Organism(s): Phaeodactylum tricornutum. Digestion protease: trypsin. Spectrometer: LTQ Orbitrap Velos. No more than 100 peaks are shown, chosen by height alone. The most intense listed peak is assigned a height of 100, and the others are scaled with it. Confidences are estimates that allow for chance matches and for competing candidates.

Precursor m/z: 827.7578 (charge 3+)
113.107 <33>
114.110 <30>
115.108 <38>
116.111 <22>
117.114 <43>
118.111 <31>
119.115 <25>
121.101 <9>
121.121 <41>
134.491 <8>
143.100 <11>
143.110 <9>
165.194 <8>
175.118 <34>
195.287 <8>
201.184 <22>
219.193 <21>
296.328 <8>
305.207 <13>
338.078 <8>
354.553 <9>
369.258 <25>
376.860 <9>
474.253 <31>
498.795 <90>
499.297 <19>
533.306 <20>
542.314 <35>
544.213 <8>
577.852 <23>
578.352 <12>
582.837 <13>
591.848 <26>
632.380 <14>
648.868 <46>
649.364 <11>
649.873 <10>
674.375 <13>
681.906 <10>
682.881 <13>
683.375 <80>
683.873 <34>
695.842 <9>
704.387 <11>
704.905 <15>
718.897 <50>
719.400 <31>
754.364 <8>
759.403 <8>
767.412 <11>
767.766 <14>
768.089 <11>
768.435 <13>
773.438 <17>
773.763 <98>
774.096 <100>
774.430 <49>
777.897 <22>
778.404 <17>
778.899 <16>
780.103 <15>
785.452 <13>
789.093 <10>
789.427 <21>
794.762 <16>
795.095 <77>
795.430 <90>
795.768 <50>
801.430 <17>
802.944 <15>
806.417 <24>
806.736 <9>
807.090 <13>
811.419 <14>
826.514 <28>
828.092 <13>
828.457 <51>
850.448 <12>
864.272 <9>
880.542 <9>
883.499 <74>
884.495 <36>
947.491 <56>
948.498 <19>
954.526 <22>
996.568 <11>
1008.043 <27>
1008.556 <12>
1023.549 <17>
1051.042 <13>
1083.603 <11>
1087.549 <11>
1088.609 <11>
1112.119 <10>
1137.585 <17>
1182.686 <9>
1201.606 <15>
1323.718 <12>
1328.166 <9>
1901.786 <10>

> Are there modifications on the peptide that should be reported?
Yes, it carries an iTRAQ 8-plex tag on the N-terminus, an iTRAQ 8-plex tag on K1, phosphorylation on S8 and oxidation on M12.

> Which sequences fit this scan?
(itraq8)-K(itraq8)SGDSVNS(ph)APAM(ox)SSALVR
Posterior probability: 0.99

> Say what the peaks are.
y1+ +R at 175.12 | y8+ at 850.45 | y9+ +P at 947.49 | y9++ at 474.25 | b1++ +(itraq8)-K(itraq8) at 369.26 | b4++ +SGD at 498.80 | b5++ +S at 542.31 | b6+ +V at 1182.69 | b6++ at 591.85 | b7++ +N at 648.87 | y9-CH4SO+ at 883.50 | y10-CH4SO+ at 954.53 | y11-H3PO4+ at 1087.55 | b5-H2O++ at 533.31 | b6-H2O++ at 582.84 | b8-H3PO4++ at 683.38 | b9-H3PO4++ at 718.90 | b11-H3PO4++ at 802.94 | parent-H3PO4+++ at 795.10 | parent-CH4SO+++ at 806.42 | tag reporter at 113.11 | tag reporter at 114.11 | tag reporter at 115.11 | tag reporter at 116.11 | tag reporter at 117.11 | tag reporter at 118.11 | tag reporter at 119.12 | tag reporter at 121.12 | b4++ isotope at 499.30 | b7++ isotope at 649.36 | b8-H3PO4++ isotope at 683.87 | b9-H3PO4++ isotope at 719.40 | parent-H3PO4+++ isotope at 795.43 | parent-H3PO4+++ 2nd isotope at 795.77 | y9-CH4SO+ isotope at 884.50 | y9+ isotope at 948.50

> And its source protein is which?
PDZ domain-containing protein (PTTT1_LOCUS9813, A0A8J9X1N9), residues 442 to 459.

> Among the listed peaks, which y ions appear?
y1, y8 and y9.

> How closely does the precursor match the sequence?
Calculated m/z 827.7591 implies an error of -1.6 ppm.